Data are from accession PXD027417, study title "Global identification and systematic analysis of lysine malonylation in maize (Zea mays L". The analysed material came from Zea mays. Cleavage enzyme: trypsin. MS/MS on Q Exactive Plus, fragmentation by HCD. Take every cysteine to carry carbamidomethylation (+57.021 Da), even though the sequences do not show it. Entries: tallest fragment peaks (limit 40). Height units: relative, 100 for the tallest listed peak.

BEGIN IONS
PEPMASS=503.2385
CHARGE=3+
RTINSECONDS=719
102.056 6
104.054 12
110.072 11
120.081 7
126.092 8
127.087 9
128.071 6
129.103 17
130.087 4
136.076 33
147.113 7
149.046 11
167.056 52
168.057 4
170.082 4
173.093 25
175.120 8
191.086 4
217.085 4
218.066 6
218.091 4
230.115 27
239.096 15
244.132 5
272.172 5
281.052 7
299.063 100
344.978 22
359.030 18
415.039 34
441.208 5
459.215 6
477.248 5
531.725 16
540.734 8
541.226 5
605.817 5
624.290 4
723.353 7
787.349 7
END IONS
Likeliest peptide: KDNTYVYM[Oxidation]CGLK (99%)
Modified residues: oxidation on M8; Calculated monoisotopic mass: 1506.6847 Da; Mass error: +6.0 ppm; Matched intensity: 25%; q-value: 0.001; Order not shown by the fragments: K1-D2, N3-T4, Y5-V6, C9-L11
Peak labels:
imm. M 104.054
y1-H2O 129.103
y1-NH3 130.087
imm. Y 136.076
y1 147.113
b4²⁺ 230.115
b2 244.132
b4-H2O 441.208
b4 459.215
y4 477.248
y5 624.290
y6-CH4SO 723.353
y6 787.349